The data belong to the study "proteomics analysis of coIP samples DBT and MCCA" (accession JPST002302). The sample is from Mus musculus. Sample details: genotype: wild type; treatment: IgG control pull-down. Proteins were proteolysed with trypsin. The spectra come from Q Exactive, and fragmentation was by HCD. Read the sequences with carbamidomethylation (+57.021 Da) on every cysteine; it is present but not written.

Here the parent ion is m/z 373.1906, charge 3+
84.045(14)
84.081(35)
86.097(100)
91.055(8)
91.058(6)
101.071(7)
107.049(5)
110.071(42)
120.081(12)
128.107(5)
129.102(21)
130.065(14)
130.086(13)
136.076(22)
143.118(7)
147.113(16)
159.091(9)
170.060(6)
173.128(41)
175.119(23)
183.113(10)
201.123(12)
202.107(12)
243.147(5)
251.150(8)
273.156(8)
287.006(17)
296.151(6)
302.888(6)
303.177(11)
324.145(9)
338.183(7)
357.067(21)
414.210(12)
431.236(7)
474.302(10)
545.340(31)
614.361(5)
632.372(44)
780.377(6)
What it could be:
1) SIHWYQQR [high, 98%]
Calculated monoisotopic mass: 1116.5465 Da | Share of listed intensity explained: 53% | Bond coverage: 5 of 7 | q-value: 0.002 | Source protein: Immunoglobulin kappa variable 5-48 (Igkv5-48, P01642) | Species: Mus musculus | Cleavage: one end was not made by the enzyme | Stretches of unproven order: S1-I2, W4-Y5
What each peak is:
84.045(14) imm Q-NH3
84.081(35) unknown
86.097(100) imm L/I
91.055(8) unknown
91.058(6) unknown
101.071(7) imm Q
107.049(5) unknown
110.071(42) imm H
120.081(12) unknown
128.107(5) unknown
129.102(21) unknown
130.065(14) unknown
130.086(13) unknown
136.076(22) imm Y
143.118(7) unknown
147.113(16) unknown
159.091(9) imm W
170.060(6) unknown
173.128(41) a(2)
175.119(23) y(1)
183.113(10) b(2)-H2O
201.123(12) b(2)
202.107(12) unknown
243.147(5) unknown
251.150(8) IH internal
273.156(8) unknown
287.006(17) unknown
296.151(6) HW-CO internal
302.888(6) unknown
303.177(11) y(2)
324.145(9) HW internal
338.183(7) b(3)
357.067(21) unknown
414.210(12) y(3)-NH3
431.236(7) y(3)
474.302(10) unknown
545.340(31) unknown
614.361(5) unknown
632.372(44) unknown
780.377(6) y(5)